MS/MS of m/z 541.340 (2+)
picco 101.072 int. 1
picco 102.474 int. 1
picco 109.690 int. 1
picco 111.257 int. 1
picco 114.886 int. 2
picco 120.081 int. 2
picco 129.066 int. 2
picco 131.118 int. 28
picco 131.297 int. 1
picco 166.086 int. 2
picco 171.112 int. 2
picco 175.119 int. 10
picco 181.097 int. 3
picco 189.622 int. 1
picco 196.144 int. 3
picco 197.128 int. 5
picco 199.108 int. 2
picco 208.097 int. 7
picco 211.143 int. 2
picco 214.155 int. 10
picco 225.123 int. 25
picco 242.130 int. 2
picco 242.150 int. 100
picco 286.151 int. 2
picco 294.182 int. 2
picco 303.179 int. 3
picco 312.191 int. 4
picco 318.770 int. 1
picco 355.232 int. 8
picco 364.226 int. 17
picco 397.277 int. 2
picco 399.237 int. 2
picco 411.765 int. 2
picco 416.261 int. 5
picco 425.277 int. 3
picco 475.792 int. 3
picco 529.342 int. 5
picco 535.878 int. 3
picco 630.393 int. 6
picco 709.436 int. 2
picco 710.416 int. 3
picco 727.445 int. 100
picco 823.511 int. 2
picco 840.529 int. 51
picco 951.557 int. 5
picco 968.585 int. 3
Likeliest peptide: IQLPTLLQR
Confidence: 99%
Modifications: none | Monoisotopic mass: 1080.6655 Da | Explained intensity: 85% | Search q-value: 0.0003 | Taxon: Salmo salar | Neutral mass: 1080.665 Da
Fragment ions: 101.07 = immonium Q, 171.11 = internal PT-28, 175.12 = y1, 181.10 = internal PT-18, 199.11 = internal PT, 211.14 = internal LP, 214.16 = a2, 225.12 = b2-17, 242.15 = b2, 286.15 = y2-17, 294.18 = internal LPT-18, 303.18 = y2, 312.19 = internal LPT, 355.23 = b3, 364.23 = y6^2+, 399.24 = y3-17, 411.77 = y7-18^2+, 416.26 = y3, 425.28 = internal LPTL, 475.79 = y8-18^2+, 529.34 = y4, 630.39 = y5, 709.44 = y6-18, 710.42 = y6-17, 727.45 = y6, 840.53 = y7, 951.56 = y8-17, 968.59 = y8

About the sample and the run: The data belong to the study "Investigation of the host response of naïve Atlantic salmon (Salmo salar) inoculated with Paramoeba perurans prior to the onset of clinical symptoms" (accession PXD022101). Derived from Salmo salar. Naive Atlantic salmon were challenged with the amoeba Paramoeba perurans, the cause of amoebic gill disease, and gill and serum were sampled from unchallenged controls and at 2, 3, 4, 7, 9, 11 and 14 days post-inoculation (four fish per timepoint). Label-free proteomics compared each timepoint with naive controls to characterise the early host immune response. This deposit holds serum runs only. Recorded for this sample: material: blood serum. Protease used: trypsin. Data were collected with HCD fragmentation on Q Exactive.